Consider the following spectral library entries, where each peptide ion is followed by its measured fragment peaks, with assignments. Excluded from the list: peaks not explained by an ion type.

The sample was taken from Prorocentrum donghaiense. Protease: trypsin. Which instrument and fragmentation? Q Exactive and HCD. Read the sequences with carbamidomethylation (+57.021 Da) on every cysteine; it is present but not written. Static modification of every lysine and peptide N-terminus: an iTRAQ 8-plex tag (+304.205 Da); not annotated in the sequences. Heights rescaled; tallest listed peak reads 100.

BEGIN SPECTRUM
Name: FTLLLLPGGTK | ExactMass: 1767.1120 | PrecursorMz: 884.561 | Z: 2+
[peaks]
- 155.081: 4 int PG
- 215.139: 5 int TL
- 305.209: 22 tag ion
- 313.150: 5 int PGGT
- 328.224: 5 int TLL
- 424.284: 14 a1+
- 451.317: 27 y1+
- 452.277: 47 b1+
- 535.315: 15 b2-H2O+
- 553.326: 28 b2+
- 609.388: 6 y3+
- 638.417: 10 a3+
- 648.399: 12 b3-H2O+
- 666.410: 53 b3+
- 745.445: 5 y5-H2O+
- 751.503: 7 a4+
- 763.458: 100 y5+
- 779.493: 68 b4+
- 864.587: 4 a5+
- 876.544: 22 y6+
- 892.578: 58 b5+
- 989.629: 9 y7+
- 1005.663: 24 b6+
- 1102.712: 6 b7+
- 1316.841: 6 y10+
END SPECTRUM
Reliability: 0.99